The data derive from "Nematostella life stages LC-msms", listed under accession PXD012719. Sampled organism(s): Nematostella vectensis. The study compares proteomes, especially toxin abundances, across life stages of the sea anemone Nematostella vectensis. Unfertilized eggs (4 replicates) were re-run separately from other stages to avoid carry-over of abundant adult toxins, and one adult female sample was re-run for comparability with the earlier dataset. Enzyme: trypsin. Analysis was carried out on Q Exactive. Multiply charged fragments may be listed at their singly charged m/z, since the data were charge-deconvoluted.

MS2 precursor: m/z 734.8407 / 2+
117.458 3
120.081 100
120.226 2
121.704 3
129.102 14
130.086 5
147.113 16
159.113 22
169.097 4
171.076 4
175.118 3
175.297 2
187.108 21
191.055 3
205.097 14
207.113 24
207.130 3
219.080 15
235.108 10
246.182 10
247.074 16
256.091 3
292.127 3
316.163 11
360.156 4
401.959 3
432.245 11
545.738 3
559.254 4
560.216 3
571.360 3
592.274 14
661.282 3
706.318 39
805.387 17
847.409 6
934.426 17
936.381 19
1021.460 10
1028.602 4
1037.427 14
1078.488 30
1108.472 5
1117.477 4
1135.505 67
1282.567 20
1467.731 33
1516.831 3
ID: VSFGGSEVNC[+57.0215]GEVK
Estimated probability: 99%
Elemental formula: C61H97N17O23S
Monoisotopic mass: 1467.6664 Da
Cleavages seen: 11 of 13
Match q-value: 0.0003
Protein match: Uncharacterized protein (NEMVEDRAFT_v1g238827, A7RJX0)
Precursor neutral mass: 1467.667 Da
Order taken from the database: V1-S2, G11-E12
Matched peaks: y1 (147.113), y2 (246.182), y4 (432.245), y5 (592.274), y6 (706.318), y7 (805.387), y8 (934.426), y9 (1021.460), y10 (1078.488), y11 (1135.505), y12 (1282.567), b2 (187.108), b10 (1037.427), y1-H2O (129.102), y1-NH3 (130.086), y11-H2O^2 (559.254), b2-H2O (169.097), b3-H2O (316.163), a2 (159.113), internal FG (205.097), internal SF-CO (207.113), internal SF (235.108), internal SFG (292.127), immonium F (120.081)